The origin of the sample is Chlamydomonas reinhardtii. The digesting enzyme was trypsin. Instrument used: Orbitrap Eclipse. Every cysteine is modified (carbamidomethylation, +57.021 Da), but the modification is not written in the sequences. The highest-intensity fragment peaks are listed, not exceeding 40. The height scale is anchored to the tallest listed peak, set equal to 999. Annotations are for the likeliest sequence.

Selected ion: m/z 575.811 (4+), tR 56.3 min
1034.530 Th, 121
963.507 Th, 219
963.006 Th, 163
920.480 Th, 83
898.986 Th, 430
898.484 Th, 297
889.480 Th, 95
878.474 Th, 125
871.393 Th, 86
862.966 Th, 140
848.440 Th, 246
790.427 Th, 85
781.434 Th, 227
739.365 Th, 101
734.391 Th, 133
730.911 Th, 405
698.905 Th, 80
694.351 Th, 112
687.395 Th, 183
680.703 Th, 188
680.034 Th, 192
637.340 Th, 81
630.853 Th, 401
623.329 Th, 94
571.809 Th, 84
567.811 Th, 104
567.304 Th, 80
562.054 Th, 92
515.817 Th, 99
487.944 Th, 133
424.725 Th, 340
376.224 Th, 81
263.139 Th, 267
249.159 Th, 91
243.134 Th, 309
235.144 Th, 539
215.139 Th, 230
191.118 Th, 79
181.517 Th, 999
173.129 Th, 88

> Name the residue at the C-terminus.
That is lysine (K).

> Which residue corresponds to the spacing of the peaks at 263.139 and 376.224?
The residue matching the gap of 113.085 is leucine or isoleucine (L/I), residue mass 113.084.

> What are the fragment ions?
int LE-CO: 215.139
a_2: 235.144
int LE: 243.134
b_2: 263.139
b_3: 376.224
y_10++: 630.853
y_17+++: 680.034
y_11++: 687.395
y_12++: 730.911
y_18+++: 734.391
b_6: 739.365
y_13++: 781.434
y_14++: 862.966
y_15-H2O++: 889.480
y_15++: 898.484
y_15++ M+1: 898.986
y_16++: 963.006
y_16++ M+1: 963.507
y_8: 1034.530

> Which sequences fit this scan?
* VYLEAYTSILLCNKDKLEK (99%)
Looks chimeric with: HLLQDSIAPQFGPFR, 3+, precursor 575.97. Ions: y_5 623.329, b_6 694.351, y_7 848.440, b_8 878.474